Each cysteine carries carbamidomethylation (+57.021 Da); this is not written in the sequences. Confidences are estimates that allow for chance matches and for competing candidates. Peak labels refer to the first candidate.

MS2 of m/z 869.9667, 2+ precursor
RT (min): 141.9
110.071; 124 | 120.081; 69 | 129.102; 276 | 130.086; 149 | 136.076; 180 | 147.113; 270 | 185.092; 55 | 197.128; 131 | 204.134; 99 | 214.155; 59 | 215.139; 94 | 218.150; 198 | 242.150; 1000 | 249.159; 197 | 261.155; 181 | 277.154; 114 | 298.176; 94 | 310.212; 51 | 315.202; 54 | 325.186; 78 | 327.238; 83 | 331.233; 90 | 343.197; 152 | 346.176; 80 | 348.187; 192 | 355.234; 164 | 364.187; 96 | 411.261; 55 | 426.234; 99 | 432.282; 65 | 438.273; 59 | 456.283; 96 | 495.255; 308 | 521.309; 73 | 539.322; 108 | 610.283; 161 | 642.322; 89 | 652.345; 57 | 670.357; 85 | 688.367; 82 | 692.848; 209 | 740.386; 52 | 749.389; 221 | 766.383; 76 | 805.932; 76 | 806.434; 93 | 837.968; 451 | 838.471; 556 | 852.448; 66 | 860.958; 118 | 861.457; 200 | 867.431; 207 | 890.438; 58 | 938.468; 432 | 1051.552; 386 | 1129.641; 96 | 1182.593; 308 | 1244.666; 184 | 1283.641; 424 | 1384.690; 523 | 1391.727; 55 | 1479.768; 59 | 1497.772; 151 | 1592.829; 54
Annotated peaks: [(129.102, "y1-H2O"), (130.086, "y1-NH3"), (136.076, "Y immonium"), (147.113, "y1"), (218.150, "y2"), (249.159, "a2"), (277.154, "b2"), (331.233, "y3"), (346.176, "b3-H2O"), (364.187, "b3"), (432.282, "y4"), (837.968, "precursor-CH4SO²⁺"), (838.471, "precursor-CH4SO²⁺ iso1"), (860.958, "precursor-H2O²⁺"), (861.457, "b8"), (1244.666, "y11-H2O"), (1592.829, "b14")]
Rank 1: LYSLGNGRWM[Oxidation]LTLAK
ID confidence: very likely, 95%
Elemental formula: C79H127N21O21S; Theoretical neutral mass: 1737.9236 Da; Share of listed intensity explained: 31%; Bond coverage: 7 of 14; Protein: 2',3'-cyclic-nucleotide 3'-phosphodiesterase (CNP, P09543); Protein's organism: Homo sapiens; Precursor neutral mass: 1737.919 Da; Order taken from the database: L1-Y2, L4-R8, W9-L11

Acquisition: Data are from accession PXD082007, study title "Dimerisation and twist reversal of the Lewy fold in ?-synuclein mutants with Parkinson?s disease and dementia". This one is from Homo sapiens. Sample details: material: brain; extract: sarkosyl-insoluble fraction; clinical group: Parkinson's disease; method: label-free LC-MS/MS, Q Exactive Plus. Protein digestion was performed with trypsin. Fragmentation was done with HCD.